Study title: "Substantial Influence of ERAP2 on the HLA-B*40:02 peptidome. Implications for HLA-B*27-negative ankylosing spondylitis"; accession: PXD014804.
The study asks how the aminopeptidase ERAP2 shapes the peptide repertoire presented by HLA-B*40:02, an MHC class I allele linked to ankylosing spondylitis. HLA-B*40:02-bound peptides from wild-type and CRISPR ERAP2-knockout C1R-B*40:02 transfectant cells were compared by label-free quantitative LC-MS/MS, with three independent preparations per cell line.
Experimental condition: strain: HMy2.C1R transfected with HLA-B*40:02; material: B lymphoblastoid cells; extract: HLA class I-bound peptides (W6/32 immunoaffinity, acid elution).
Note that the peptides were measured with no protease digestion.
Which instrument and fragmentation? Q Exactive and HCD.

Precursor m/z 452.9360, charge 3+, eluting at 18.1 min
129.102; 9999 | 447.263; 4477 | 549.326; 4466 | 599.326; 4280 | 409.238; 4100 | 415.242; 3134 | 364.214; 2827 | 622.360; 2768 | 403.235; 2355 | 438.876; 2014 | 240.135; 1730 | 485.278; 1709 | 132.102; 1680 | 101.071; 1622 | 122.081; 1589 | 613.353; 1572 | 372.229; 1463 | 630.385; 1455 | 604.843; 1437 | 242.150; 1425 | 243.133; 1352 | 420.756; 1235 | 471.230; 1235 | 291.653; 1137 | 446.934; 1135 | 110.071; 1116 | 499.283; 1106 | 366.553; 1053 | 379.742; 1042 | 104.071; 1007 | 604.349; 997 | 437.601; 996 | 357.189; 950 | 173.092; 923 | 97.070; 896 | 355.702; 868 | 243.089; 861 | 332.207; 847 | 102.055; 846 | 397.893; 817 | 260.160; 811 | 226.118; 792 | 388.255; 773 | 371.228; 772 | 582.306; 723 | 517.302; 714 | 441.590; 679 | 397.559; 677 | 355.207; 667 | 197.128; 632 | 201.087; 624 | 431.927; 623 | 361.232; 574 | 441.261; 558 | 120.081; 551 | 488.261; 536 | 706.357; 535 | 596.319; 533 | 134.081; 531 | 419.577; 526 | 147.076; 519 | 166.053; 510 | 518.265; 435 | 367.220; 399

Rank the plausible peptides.
REANKKIEKQL
Confidence in the match: 99%

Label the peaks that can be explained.
101.07 imm Q; 102.06 imm E; 132.10 y(1); 173.09 internal EA-28; 201.09 internal EA; 242.15 y(2)-18; 243.13 y(2)-17; 260.16 y(2); 291.65 b(5)-17^2; 355.21 b(6)-18^2; 355.70 b(6)-17^2; 357.19 b(3); 364.21 b(6)^2; 371.23 y(3)-17; 379.74 y(6)^2; 388.26 y(3); 420.76 b(7)^2; 446.93 precursor-18^3; 447.26 precursor-17^3; 471.23 b(4); 485.28 b(8)^2; 499.28 y(4)-18; 517.30 y(4); 549.33 b(9)^2; 599.33 b(5); 604.35 b(10)-18^2; 604.84 b(10)-17^2; 613.35 b(10)^2; 630.39 y(5)

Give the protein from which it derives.
Guanine nucleotide-binding protein G(s) subunit alpha isoforms short (GNAS, P63092), residues 20 to 30 (not unique: other genes encoding it, 1).

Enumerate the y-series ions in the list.
y1, y2, y3, y4, y5 and y6.